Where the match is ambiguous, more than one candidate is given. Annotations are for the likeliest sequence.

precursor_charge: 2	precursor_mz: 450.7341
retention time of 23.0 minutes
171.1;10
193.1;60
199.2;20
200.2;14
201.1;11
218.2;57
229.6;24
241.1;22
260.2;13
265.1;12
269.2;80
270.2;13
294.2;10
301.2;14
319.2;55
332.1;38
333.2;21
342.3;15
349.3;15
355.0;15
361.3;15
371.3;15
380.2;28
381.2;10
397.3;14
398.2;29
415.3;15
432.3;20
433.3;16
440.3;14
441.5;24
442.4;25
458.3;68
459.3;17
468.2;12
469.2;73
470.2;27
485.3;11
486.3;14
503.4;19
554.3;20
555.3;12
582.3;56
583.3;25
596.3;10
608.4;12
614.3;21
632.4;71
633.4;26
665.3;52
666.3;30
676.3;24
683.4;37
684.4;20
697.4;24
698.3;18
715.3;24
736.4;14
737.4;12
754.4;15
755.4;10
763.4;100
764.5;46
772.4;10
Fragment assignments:
| m/z | ion |
|---|---|
| 218.2 | y2+ +AK |
| 319.2 | y3+ +T |
| 432.3 | y4+ +I |
| 503.4 | y5+ +A |
| 632.4 | y6+ +E |
| 763.4 | y7+ +M |
| 269.2 | b2+ +HM |
| 398.2 | b3+ +E |
| 469.2 | b4+ +A |
| 582.3 | b5+ +I |
| 683.4 | b6+ +T |
| 754.4 | b7+ +A |
| 301.2 | y3-H2O+ |
| 415.3 | y4-NH3+ |
| 486.3 | y5-NH3+ |
| 380.2 | b3-H2O+ |
| 665.3 | b6-H2O+ |
| 736.4 | b7-H2O+ |
| 241.1 | a2+ |
| 381.2 | b3-H2O+ isotope |
| 470.2 | b4+ isotope |
| 583.3 | b5+ isotope |
| 633.4 | y6+ isotope |
| 684.4 | b6+ isotope |
| 764.5 | y7+ isotope |
Proposed peptide: HMEAITAK (almost certain)
Formula: C38H65N11O12S
Theoretical neutral mass: 899.4535 Da
Mass error: +0.2 ppm
Bonds covered: 7 of 7
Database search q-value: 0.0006
Observed mass: 899.454 Da
Order taken from the database: none

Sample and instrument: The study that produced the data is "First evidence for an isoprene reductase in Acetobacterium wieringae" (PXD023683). Conditions of this sample: organism: enrichment culture (Acetobacterium wieringae and Comamonas sp.); material: cells; medium: H2/bicarbonate minimal medium; treatment: isoprene; time: 10 days. Digestion protease: trypsin. The measurements used Orbitrap Fusion Lumos as the mass spectrometer and HCD for fragmentation. Expect fragment mass errors of up to 0.5 m/z.